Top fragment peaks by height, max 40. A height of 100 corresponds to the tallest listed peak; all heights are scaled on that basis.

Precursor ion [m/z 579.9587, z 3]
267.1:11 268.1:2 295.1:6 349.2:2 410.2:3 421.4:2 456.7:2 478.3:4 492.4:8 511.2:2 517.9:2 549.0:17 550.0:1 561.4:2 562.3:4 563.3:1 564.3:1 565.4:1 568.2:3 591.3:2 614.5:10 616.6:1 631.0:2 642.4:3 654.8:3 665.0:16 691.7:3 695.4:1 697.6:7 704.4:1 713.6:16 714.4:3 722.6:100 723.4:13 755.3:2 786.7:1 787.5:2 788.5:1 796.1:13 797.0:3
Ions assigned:
478.3,y4
492.4,y9++
549.0,y10++ +I
614.5,y11++ +M
665.0,y12++ +T
722.6,y13++ +D
796.1,y14++ +F
295.1,b2 +FF
410.2,b3 +D
511.2,b4 +T
642.4,b5 +M
517.9,b9++
631.0,b11++ +LL
713.6,y13-H2O++
267.1,a2
Interpretation: FFDTMIAAHLLESSR 99%
Modifications: none | Molecular formula: C78H120N20O23S | Calculated mass: 1736.8556 Da | Share of listed intensity explained: 76% | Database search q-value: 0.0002 | Precursor neutral mass: 1736.854 Da | Residues whose order the peaks leave open: A7-H9, E12-R15

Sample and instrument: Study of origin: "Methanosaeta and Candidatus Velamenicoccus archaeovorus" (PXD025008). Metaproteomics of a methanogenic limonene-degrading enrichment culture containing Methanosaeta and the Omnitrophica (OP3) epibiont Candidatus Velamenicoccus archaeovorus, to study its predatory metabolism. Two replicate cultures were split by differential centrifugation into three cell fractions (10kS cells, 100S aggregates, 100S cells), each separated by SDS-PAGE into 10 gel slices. Protease used: trypsin. Peptides were fragmented with CID and the spectra were recorded on LTQ Orbitrap Velos. Fragment m/z values are accurate only to about 0.5.